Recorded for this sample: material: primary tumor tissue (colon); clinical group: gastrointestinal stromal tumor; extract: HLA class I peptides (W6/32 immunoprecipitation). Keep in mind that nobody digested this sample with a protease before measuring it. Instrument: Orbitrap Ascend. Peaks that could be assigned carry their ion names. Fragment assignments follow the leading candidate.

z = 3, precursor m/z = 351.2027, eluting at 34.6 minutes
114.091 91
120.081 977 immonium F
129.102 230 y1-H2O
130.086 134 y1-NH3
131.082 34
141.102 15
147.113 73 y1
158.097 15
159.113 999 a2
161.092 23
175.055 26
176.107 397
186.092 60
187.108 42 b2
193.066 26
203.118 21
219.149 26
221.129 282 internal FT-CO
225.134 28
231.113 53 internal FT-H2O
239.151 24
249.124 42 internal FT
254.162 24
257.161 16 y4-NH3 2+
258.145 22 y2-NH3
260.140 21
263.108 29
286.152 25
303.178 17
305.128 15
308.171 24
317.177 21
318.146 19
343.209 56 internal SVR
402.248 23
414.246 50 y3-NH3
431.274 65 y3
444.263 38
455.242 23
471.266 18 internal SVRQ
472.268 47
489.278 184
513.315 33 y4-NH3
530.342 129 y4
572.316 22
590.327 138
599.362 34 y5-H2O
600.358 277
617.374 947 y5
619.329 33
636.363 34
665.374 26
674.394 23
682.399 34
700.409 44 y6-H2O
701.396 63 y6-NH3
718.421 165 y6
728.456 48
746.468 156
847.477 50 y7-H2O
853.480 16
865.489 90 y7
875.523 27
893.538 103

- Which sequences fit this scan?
  SVFTSVRQK
Confidence in the match: confident
Close rivals: none in contention

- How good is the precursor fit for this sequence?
  m/z (calc) = 351.2013; error = +3.9 ppm.

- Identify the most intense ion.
  The ion at m/z 159.113 is a2, corresponding to the first 2 residues (SV), charge 1+, minus CO.